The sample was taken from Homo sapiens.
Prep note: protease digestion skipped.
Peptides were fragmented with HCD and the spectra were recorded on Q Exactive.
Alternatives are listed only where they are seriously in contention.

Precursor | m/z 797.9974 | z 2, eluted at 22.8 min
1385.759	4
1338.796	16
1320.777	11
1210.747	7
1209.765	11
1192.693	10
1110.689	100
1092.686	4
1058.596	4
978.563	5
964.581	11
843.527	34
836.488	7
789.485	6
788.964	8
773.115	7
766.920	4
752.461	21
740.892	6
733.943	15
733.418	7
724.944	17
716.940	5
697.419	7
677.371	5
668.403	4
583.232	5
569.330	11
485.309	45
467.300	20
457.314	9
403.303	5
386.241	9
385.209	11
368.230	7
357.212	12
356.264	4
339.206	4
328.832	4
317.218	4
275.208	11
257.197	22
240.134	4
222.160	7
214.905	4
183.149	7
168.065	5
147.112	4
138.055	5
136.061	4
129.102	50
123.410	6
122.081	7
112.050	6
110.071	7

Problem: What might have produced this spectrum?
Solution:
1) KKEVPAVPETLKKK | 99%

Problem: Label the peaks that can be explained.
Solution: 129.102 -> y1-18, 147.112 -> y1, 257.197 -> b2, 275.208 -> y2, 357.212 -> int(KEV), 368.230 -> b3-18, 386.241 -> b3, 403.303 -> y3, 457.314 -> a4, 467.300 -> b4-18, 485.309 -> b4, 569.330 -> int(PETLK), 724.944 -> b13^2+, 733.943 -> y13^2+, 752.461 -> b7, 789.485 -> precursor-17^2+, 843.527 -> y7, 978.563 -> b9, 1092.686 -> y10-18, 1110.689 -> y10, 1192.693 -> b11, 1209.765 -> y11, 1320.777 -> b12, 1338.796 -> y12

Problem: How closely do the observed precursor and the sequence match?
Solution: A theoretical m/z of 797.9982 puts the error at -1.0 ppm.